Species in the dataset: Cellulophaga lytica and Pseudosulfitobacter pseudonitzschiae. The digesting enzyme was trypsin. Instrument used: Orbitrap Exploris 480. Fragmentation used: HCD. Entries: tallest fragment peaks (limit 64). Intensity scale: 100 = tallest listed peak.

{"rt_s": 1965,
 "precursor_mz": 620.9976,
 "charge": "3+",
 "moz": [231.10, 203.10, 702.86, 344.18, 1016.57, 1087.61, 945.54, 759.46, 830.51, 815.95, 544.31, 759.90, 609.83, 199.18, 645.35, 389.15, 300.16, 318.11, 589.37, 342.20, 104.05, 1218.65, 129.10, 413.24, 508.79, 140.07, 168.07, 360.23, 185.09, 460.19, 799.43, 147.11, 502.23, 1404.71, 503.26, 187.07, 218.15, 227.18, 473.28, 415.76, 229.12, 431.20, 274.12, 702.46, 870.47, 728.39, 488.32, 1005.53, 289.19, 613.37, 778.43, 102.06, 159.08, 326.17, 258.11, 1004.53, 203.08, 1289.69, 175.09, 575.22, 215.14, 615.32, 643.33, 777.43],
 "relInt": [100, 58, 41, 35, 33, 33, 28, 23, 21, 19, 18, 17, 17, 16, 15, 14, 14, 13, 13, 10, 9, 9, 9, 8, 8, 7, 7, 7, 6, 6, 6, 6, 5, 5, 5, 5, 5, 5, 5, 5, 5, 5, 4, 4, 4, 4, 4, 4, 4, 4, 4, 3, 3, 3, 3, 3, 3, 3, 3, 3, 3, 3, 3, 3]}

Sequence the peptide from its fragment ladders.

The uncharged mass of the precursor at m/z 620.9976 (3+) is 1859.971 Da.

y series, read from the C-terminus, starting from water plus a proton (19.018):
y1 147.11: +128.09 = K
y2 218.15: +71.04 = A
y3 289.19: +71.04 = A
y4 360.23: +71.04 = A
y5 488.32: +128.09 = K
y6 589.37: +101.05 = T
y? 830.51: +241.14 = possibly L/I + Q
y? 945.54: +115.03 = D
y? 1016.57: +71.03 = A
y? 1087.61: +71.04 = A
y? 1218.65: +131.04 = M
y? 1289.69: +71.04 = A
y? 1404.71: +115.02 = D
Whole peptide (MH+) minus the last y ion: 456.27 = residues not identified by this step

b series read N-terminus first; origin at a proton (1.007):
b2 231.10: +230.09 = possibly E + T, or M + V
b3 344.18: +113.08 = L/I
b? 643.33: +299.15 = possibly L/I + W

From b 344.18, y 1404.71 and the neutral mass: 113.10 = L/I

Together the steps give <230.09>LLDAMAAD<241.14>TKAAAK, with each open stretch written as its mass. L = Leu or Ile.

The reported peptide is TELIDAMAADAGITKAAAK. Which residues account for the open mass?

230.09 Da is TE, whose residues add up to 230.090.
241.14 Da is AGI, whose residues add up to 241.143.
Total: 1859.966 Da calculated, 1859.971 Da from the precursor.

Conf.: high, 99%
Fragment assignments: 147.11 -> y1 +K; 218.15 -> y2 +A; 289.19 -> y3 +A; 360.23 -> y4 +A; 488.32 -> y5 +K; 589.37 -> y6 +T; 830.51 -> y9 +AGI; 415.76 -> y9++; 945.54 -> y10 +D; 473.28 -> y10++; 1016.57 -> y11 +A; 508.79 -> y11++; 1087.61 -> y12 +A; 544.31 -> y12++; 1218.65 -> y13 +M; 609.83 -> y13++; 1289.69 -> y14 +A; 645.35 -> y14++; 1404.71 -> y15 +D; 702.86 -> y15++; 815.95 -> y17++ +LI; 231.10 -> b2 +TE; 344.18 -> b3 +L; 643.33 -> b6 +IDA; 129.10 -> y1-H2O; 326.17 -> b3-H2O; 203.10 -> a2; 615.32 -> parent-NH3+++; 159.08 -> internal-DA-CO; 175.09 -> internal-AM-CO; 187.07 -> internal-DA; 199.18 -> internal-LI-CO; 203.08 -> internal-AM; 215.14 -> internal-IT; 227.18 -> internal-LI; 229.12 -> internal-ID; 258.11 -> internal-AAD; 274.12 -> internal-AMA; 300.16 -> internal-IDA; 318.11 -> internal-DAM; 342.20 -> internal-LID; 389.15 -> internal-DAMA; 413.24 -> internal-LIDA; 431.20 -> internal-IDAM; 102.06 -> imm. E; 104.05 -> imm. M